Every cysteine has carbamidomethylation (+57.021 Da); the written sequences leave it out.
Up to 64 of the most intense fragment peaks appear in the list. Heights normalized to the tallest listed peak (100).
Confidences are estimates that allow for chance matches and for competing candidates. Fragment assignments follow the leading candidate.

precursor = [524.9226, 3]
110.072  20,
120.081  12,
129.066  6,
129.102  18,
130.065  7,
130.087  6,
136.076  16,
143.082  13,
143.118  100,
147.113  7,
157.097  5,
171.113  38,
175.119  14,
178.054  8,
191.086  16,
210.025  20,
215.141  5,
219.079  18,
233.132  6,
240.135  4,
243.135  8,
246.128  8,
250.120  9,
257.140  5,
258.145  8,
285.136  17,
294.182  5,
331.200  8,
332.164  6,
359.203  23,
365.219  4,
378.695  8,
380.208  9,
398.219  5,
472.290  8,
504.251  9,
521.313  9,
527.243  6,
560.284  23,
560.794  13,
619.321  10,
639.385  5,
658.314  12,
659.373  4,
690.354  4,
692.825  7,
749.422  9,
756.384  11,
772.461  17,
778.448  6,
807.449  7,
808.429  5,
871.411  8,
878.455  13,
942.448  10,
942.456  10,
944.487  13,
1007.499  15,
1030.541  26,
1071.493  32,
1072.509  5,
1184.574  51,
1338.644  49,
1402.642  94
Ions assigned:
  110.072 imm. H
  143.118 a2
  171.113 b2
  175.119 y1
  191.086 internal SM-28
  215.141 internal LE-28
  219.079 internal SM
  240.135 b3-18
  243.135 internal LE
  258.145 b3
  332.164 internal SML
  359.203 y3
  378.695 y6^2
  472.290 y4
  527.243 y9-18^2
  619.321 y5
  658.314 y11^2
  692.825 y12-18^2
  756.384 y6
  871.411 y7
  878.455 y8-64
  942.448 y8
  1007.499 y9-64
  1071.493 y9
  1184.574 y10
  1338.644 y12-64
  1402.642 y12
Candidate: AVSMLEADHM[Oxidation]LPSR (99%)
Elemental formula: C65H109N19O22S2 | Theoretical neutral mass: 1571.7436 Da | Mass error: +1.5 ppm | Share of listed intensity explained: 63% | Bond coverage: 11 of 13 | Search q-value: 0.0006 | Order taken from the database: A1-V2, P12-S13

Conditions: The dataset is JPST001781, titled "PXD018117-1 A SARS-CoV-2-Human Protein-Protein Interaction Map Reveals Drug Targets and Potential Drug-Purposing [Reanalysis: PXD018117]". Protease used: trypsin. MS used: Q Exactive Plus.